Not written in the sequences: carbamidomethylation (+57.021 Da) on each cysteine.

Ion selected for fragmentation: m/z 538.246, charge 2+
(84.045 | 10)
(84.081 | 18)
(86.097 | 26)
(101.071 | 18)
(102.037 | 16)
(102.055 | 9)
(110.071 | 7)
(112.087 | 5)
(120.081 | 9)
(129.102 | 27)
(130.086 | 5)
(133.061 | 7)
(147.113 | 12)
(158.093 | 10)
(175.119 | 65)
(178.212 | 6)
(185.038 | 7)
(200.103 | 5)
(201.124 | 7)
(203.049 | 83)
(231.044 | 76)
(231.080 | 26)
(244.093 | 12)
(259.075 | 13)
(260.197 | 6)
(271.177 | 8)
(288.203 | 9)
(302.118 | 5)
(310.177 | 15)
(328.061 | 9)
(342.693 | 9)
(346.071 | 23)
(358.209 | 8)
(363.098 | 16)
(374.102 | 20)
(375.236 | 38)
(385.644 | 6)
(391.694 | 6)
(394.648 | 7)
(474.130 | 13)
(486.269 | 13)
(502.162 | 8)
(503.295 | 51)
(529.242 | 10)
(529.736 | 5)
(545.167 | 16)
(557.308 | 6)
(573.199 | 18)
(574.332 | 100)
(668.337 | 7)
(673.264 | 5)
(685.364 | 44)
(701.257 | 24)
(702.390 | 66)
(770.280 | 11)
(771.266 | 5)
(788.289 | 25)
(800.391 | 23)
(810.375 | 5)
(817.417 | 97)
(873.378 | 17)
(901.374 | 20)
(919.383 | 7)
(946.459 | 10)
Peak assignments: 175.12 (y1), 288.20 (y2), 702.39 (y6), 817.42 (y7), 673.26 (b6), 788.29 (b7), 901.37 (b8), 158.09 (y1-NH3), 271.18 (y2-NH3), 685.36 (y6-NH3), 342.69 (y6-H2O 2+), 800.39 (y7-NH3), 770.28 (b7-H2O), 771.27 (b7-NH3), 873.38 (a8), 529.24 (precursor-H2O 2+), 529.74 (precursor-NH3 2+), 84.05 (imm E-H2O), 86.10 (imm L/I), 102.06 (imm E), 112.09 (imm R-NH3)
Potential peptides:
#1 [Acetyl]-DTN[Deamidated]EVAN[Deamidated]IR	0.98
Molecular formula: C43H70N12O20
Explained intensity: 38%
Bond coverage: 5 of 8
Measured neutral mass: 1074.477 Da

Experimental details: Sample from Borreliella burgdorferi. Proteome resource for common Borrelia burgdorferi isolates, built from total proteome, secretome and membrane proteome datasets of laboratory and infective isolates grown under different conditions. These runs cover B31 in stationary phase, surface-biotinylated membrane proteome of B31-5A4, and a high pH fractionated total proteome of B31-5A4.